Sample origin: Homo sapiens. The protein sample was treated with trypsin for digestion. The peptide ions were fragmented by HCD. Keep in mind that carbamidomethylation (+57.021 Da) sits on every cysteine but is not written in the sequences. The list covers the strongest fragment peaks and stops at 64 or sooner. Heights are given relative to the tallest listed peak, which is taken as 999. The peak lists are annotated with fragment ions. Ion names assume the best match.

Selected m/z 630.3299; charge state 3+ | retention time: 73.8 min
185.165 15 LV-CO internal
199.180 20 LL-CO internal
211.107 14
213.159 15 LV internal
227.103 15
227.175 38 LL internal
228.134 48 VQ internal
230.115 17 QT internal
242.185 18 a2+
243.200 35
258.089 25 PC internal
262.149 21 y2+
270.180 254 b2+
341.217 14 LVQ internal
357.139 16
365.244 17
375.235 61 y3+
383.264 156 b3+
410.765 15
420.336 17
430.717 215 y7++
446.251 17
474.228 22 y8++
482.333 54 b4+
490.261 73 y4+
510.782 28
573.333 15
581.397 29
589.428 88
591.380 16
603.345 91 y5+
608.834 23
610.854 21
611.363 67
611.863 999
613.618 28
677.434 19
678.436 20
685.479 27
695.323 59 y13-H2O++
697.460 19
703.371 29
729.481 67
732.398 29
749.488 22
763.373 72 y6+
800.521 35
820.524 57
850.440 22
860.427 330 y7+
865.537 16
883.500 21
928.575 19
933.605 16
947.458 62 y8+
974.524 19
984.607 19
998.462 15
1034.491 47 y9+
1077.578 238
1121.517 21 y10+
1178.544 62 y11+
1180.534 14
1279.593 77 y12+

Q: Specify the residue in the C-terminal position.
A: R (arginine).

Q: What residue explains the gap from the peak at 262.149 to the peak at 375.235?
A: The gap amounts to 113.086; the matching residue is leucine or isoleucine (L/I) at residue mass 113.084.

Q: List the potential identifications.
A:
* (+43.01)-LLLVQTGSSSPCLDLSR [confident, 99%]